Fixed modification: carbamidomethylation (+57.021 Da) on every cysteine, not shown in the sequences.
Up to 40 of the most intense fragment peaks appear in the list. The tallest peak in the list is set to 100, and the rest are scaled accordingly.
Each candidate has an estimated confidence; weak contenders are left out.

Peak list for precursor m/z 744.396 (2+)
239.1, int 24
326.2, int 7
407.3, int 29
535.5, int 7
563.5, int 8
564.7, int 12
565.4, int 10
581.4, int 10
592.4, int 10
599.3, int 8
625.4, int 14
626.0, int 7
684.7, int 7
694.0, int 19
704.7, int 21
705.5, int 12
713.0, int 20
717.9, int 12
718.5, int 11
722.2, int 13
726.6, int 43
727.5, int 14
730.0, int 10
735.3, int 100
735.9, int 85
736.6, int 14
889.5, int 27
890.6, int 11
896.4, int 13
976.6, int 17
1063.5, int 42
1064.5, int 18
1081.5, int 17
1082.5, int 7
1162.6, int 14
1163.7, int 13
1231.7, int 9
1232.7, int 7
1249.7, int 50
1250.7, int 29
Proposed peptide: THSVSSPTVGKPYK - 0.99
Elemental formula: C66H106N18O21
Monoisotopic mass: 1486.7780 Da
Explained intensity: 59%
Bond coverage: 9 of 13
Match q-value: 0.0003
From protein: Zinc finger protein Eos (Ikzf4, Q8C208)
Protein positions: 236-249
Explained peaks:
  407.3 y3
  535.5 y4
  592.4 y5
  889.5 y8
  976.6 y9
  1063.5 y10
  1162.6 y11
  1249.7 y12
  625.4 y12(2+)
  694.0 y13(2+)
  239.1 b2
  326.2 b3
  599.3 b6
  896.4 b9
  1081.5 b11
  1231.7 y12-H2O
  735.3 precursor-H2O(2+)
  890.6 y8 M+1
  1082.5 b11 M+1
  1163.7 y11 M+1
  1232.7 y12-H2O M+1
  1250.7 y12 M+1

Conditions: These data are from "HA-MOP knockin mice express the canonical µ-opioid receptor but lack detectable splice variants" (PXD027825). The sample material stems from Mus musculus. Cleaved with trypsin. Acquisition details: instrument LTQ Orbitrap Velos, fragmentation CID. Fragment masses are of low resolution, good to about 0.5 m/z.